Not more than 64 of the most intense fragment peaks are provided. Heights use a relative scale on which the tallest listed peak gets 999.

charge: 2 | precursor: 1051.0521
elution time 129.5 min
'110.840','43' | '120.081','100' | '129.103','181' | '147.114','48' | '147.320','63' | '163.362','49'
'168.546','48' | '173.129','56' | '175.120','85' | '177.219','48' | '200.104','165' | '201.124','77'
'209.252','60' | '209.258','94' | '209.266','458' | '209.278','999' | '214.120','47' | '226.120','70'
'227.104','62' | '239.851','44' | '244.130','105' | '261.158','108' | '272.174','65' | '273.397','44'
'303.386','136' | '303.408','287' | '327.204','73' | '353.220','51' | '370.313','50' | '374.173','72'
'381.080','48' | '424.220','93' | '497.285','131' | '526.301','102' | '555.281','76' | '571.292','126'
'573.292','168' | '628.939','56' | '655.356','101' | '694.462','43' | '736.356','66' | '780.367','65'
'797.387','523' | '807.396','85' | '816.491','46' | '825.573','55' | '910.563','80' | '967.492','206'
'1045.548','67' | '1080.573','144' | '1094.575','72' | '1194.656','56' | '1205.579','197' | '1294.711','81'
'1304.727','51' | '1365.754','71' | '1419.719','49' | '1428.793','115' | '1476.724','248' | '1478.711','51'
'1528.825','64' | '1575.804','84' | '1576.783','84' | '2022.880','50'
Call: SLDKEYATIIGIPEFYNK
Match probability: 99%
Modified residues: none; Mass error: +5.6 ppm; Matched intensity: 35%; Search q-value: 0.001; Observed mass: 2100.090 Da
Explained peaks: 120.081: imm. F, 129.103: y1-H2O, 147.114: y1, 173.129: a2, 201.124: b2, 244.130: y2-NH3, 261.158: y2, 374.173: PEF internal, 424.220: y3, 555.281: b5-H2O, 571.292: y4, 573.292: b5, 736.356: b6, 780.367: y6-NH3, 797.387: y6, 807.396: b7, 967.492: y8, 1080.573: y9, 1294.711: y11, 1304.727: b12, 1365.754: y12, 1528.825: y13

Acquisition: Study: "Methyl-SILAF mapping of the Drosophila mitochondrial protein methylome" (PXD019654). The sample material stems from Drosophila melanogaster. Proteins were subjected to digestion with trypsin. The method of fragmentation was HCD.